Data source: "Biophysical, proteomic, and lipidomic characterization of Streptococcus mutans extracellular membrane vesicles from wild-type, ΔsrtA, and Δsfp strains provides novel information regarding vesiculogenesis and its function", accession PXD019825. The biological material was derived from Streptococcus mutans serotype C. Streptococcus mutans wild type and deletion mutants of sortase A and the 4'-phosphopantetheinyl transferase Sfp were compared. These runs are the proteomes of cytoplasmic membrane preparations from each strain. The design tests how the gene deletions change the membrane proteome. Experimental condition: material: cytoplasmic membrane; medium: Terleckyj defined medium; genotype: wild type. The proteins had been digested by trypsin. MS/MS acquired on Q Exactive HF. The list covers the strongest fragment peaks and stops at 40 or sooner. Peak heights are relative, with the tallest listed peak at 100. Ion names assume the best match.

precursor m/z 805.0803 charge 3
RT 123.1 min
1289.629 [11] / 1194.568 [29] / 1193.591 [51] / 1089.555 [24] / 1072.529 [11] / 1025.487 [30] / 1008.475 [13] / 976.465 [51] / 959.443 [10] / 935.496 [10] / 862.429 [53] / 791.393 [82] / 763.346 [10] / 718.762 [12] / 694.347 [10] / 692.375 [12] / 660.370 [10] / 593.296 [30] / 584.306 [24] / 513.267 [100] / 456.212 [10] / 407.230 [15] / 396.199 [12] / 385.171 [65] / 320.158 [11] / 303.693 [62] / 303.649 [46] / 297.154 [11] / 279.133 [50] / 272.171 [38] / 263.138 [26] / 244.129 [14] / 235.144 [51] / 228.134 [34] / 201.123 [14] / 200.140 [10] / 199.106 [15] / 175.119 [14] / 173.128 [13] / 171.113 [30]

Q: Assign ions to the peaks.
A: [(279.133, "y2"), (407.230, "y3"), (593.296, "y5"), (297.154, "y5^2"), (694.347, "y6"), (791.393, "y7"), (396.199, "y7^2"), (976.465, "y9"), (1089.555, "y10"), (263.138, "b2"), (320.158, "b3"), (660.370, "b6"), (862.429, "b8"), (1025.487, "b9"), (959.443, "y9-17"), (1072.529, "y10-17"), (1008.475, "b9-17"), (1193.591, "b11-18"), (1194.568, "b11-17"), (235.144, "a2"), (171.113, "GL internal"), (173.128, "LS-28 internal"), (199.106, "PT internal"), (200.140, "LN-28 internal"), (201.123, "LS internal"), (228.134, "LN internal"), (244.129, "DK internal"), (385.171, "PTAD internal"), (513.267, "PTADK internal")]

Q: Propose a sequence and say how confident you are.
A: YVGLNLSDYVSIINAPTADKPY - 99%

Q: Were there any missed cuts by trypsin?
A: None.

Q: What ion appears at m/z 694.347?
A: That's y6 at m/z 694.347, in other words the last 6 residues (TADKPY), charge 1+.

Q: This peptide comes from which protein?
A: Aminopeptidase (pepC, A0AAX1K125), residues 251 to 272.

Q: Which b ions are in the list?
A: b2, b3, b6, b8 and b9.